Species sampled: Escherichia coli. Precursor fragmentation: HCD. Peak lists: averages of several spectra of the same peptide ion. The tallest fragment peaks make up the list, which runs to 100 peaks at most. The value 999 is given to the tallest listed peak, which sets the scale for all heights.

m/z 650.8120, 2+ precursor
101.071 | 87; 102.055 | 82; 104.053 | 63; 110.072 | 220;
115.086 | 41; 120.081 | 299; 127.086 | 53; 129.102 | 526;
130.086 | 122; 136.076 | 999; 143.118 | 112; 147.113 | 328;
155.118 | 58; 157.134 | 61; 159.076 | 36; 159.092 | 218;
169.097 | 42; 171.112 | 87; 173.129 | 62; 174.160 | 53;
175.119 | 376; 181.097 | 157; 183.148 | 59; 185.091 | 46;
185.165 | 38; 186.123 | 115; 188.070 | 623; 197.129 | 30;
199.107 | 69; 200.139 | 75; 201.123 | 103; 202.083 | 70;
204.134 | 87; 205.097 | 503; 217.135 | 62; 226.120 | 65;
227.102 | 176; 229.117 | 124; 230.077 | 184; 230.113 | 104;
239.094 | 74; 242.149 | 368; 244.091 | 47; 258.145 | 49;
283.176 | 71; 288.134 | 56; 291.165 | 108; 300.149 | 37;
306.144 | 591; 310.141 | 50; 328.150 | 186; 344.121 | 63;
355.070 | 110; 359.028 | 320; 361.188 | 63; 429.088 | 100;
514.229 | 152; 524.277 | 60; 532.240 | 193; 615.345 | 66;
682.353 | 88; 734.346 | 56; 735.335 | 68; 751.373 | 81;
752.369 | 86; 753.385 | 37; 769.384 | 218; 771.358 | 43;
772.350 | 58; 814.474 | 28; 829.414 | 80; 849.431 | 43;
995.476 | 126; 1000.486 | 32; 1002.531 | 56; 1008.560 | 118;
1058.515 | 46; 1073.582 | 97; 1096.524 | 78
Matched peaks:
y1+	205.10
y2+	306.14
y4+	532.24
y7+	829.41
b2+	230.08
b3+	344.12
b6+	682.35
b7+	769.38
b9+	995.48
b10+	1096.52
y2-H2O+	288.13
y4-H2O+	514.23
b7-H2O+	751.37
a2+	202.08
int PET-H2O	310.14
int PET	328.15
int PLSPE	524.28
imm. E	102.06
imm. W	159.09
Putative peptide: NDNKPLSPETW, probability 99%
Elemental formula: C57H85N15O20
Monoisotopic mass: 1299.6095 Da